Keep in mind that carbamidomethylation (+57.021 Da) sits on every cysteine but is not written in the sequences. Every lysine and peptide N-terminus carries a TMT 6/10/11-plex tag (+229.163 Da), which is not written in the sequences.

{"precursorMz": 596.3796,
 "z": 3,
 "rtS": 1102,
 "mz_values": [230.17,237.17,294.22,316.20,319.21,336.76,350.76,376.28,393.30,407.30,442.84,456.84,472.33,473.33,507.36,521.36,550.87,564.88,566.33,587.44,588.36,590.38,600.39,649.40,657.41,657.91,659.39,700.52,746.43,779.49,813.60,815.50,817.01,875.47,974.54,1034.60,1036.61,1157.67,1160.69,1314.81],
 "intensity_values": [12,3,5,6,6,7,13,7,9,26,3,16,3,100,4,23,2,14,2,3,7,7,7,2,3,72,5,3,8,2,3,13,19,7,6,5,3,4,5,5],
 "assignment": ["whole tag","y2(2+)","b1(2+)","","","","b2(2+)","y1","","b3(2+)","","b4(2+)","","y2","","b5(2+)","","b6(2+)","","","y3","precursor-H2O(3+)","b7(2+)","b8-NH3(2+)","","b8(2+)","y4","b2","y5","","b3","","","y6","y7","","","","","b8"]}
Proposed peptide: KIIVESADPK 99%
Molecular formula: C73[13C]12H146N15[15N]3O22; Mass error: -0.2 ppm; Explained intensity: 78%; Cleavages seen: 9 of 9; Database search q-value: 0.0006; Taxon: Chlamydomonas reinhardtii; Order not shown by the fragments: none

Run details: Species sampled: Chlamydomonas reinhardtii. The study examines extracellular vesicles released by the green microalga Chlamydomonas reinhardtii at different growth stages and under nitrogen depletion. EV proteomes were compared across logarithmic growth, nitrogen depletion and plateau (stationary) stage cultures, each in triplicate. Enzymatic digestion was performed using trypsin. Mass spectrometer Orbitrap Fusion, fragmentation HCD.